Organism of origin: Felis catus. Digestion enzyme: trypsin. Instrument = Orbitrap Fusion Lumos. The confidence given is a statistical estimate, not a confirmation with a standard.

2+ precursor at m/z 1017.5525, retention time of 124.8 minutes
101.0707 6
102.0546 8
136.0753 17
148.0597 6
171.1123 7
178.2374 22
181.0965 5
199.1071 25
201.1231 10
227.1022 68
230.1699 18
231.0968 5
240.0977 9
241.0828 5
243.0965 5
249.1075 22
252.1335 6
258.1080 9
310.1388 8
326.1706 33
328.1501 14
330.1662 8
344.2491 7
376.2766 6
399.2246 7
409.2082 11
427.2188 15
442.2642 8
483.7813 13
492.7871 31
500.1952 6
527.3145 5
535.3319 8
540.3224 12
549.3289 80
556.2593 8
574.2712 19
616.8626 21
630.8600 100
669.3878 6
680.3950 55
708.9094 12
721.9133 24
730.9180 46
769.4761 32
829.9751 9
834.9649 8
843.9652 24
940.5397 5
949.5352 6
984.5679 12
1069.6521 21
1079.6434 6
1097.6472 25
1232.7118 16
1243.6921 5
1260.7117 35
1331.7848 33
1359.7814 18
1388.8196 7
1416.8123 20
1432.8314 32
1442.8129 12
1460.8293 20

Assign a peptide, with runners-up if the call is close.
#1 [TMT6plex]-RGPETLTLYVTPEVTE (99%)

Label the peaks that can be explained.
102.0546	immonium E
136.0753	immonium Y
148.0597	y1
171.1123	int TP-CO
181.0965	int TP-H2O
199.1071	int TP
201.1231	int VT
227.1022	int PE
230.1699	tag ion
231.0968	y2-H2O
249.1075	y2
310.1388	int PET-H2O
326.1706	int PEV
328.1501	int PET
330.1662	y3-H2O
427.2188	int VTPE
540.3224	b8-H2O^2+
549.3289	b8^2+
556.2593	y5-H2O
574.2712	y5
630.8600	b9^2+
669.3878	b4
680.3950	b10^2+
721.9133	b11-H2O^2+
730.9180	b11^2+
834.9649	b13-H2O^2+
843.9652	b13^2+
984.5679	b7
1069.6521	a8
1079.6434	b8-H2O
1097.6472	b8
1232.7118	a9
1243.6921	b9-NH3
1260.7117	b9
1331.7848	a10
1359.7814	b10
1432.8314	a11
1442.8129	b11-H2O
1460.8293	b11

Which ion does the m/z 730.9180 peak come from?
m/z 730.9180 is identified as b11^2+, representing the first 11 residues (RGPETLTLYVT), charge 2+.

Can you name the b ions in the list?
b4, b7, b8, b9, b10, b11 and b13.

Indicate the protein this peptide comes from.
PDZ domain-containing protein (HTRA2, A0ABI7YKA2), residues 443 to 458 (other genes whose proteins hold it: 1).